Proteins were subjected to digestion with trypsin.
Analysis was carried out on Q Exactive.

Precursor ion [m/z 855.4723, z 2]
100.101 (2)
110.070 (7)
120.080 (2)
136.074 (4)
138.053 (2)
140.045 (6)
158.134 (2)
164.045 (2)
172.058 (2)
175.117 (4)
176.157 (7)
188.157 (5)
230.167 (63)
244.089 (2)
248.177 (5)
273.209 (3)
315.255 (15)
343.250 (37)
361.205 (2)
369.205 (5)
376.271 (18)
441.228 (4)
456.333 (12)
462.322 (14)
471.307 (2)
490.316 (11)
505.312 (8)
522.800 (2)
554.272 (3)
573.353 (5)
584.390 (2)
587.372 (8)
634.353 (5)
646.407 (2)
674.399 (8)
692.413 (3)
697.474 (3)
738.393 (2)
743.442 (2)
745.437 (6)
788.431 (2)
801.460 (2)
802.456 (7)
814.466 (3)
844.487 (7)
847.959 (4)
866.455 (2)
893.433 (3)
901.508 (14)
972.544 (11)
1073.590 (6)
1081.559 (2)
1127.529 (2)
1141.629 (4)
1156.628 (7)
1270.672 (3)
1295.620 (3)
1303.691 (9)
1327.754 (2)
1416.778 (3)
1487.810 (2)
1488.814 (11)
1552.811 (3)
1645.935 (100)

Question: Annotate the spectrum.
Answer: [(120.080, "imm(F)"), (230.167, "whole tag"), (315.255, "a1"), (343.250, "b1"), (376.271, "y1"), (462.322, "a2"), (490.316, "b2"), (505.312, "y2"), (573.353, "b3-CH4SO"), (634.353, "y3"), (674.399, "b4-CH4SO"), (738.393, "b4"), (745.437, "b5-CH4SO"), (802.456, "b6-CH4SO"), (844.487, "y5"), (866.455, "b6"), (901.508, "y6"), (972.544, "y7"), (1073.590, "y8"), (1141.629, "b9-CH4SO"), (1156.628, "y9-CH4SO"), (1270.672, "b10-CH4SO"), (1303.691, "y10-CH4SO")]

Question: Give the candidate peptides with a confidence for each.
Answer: [TMT6plex]-LFM[Oxidation]TAGPLEEK[TMT6plex], very high, 99%

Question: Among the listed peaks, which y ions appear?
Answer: y1, y2, y3, y5, y6, y7 and y8.

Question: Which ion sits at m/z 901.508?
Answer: The peak at m/z 901.508 is the ion y6, which here means the last 6 residues (GPLEEK), charge 1+.

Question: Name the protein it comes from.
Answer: Tr-type G domain-containing protein (NEMVEDRAFT_v1g162182, A7RSB9), residues 574 to 584 (other genes whose proteins hold it: 1).

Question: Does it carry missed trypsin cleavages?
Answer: The peptide contains none.